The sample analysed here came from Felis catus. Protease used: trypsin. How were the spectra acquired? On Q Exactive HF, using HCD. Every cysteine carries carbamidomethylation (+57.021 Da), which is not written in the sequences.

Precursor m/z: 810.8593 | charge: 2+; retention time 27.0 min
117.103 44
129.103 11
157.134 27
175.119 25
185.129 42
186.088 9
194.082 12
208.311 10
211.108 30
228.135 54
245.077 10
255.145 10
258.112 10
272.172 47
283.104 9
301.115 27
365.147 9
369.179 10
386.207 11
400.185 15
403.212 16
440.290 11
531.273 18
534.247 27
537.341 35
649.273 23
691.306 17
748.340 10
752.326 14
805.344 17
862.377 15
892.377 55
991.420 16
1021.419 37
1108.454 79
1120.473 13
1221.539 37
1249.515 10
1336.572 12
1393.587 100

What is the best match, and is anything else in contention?
- VQGDLSESNCGAMPR	high, 99%

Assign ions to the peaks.
y1+ 175.119; int. QG 186.088; b2-NH3+ 211.108; b2+ 228.135; y2-NH3+ 255.145; y2+ 272.172; int. QGD 301.115; b4+ 400.185; y3+ 403.212; y5+ 531.273; y6+ 691.306; y14-H2O++ 752.326; y7+ 805.344; y8+ 892.377; y9+ 1021.419; y10+ 1108.454; y11+ 1221.539; y12+ 1336.572; y13+ 1393.587
Looks chimeric with: LAADEEENVDNNMR [z=2] - b2+ 185.129; y4+ 534.247; y5+ 649.273; y6+ 748.340; y9+ 1120.473; y10+ 1249.515